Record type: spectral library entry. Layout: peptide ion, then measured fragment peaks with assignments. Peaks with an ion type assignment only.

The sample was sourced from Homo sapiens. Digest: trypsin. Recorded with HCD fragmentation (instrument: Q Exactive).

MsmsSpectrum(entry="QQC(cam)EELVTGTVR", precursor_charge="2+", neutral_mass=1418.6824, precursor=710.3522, mzs=np.array([101.072,133.043,175.119,239.114,240.098,432.257,533.306,632.369,745.456,874.494,1003.541,1163.578]), intensities=np.array([100,13,44,7,9,7,15,16,10,9,11,17]), label=["a1","immonium C(cam)","y1","b2-H2O","b2-NH3","y4","y5","y6","y7","y8","y9","y10"])
Confidence: 98%

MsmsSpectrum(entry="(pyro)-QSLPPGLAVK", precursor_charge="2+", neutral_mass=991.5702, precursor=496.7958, mzs=np.array([70.066,72.082,84.045,84.082,86.097,129.103,130.087,147.113,155.082,171.077,185.130,199.072,242.151,246.182,252.135,268.167,292.693,317.220,339.204,341.220,365.218,430.303,436.255,438.271,487.324,535.329,584.379,681.429]), intensities=np.array([100,6,4,20,86,14,14,16,6,3,2,3,5,7,4,10,10,7,25,20,8,3,19,7,8,8,37,20]), label=["immonium P","immonium V","a1","immonium K-NH3","immonium L/I","y1-H2O","y1-NH3","y1","internal-PG","a2","internal-LA","b2","internal-GLA","y2","internal-PPG","internal-PGL","y6²⁺","y3","internal-PGLA","y7²⁺","internal-LPPG","y4","internal-PPGLA","internal-PGLAV","y5","internal-PPGLAV","y6","y7"])
Confidence: 99%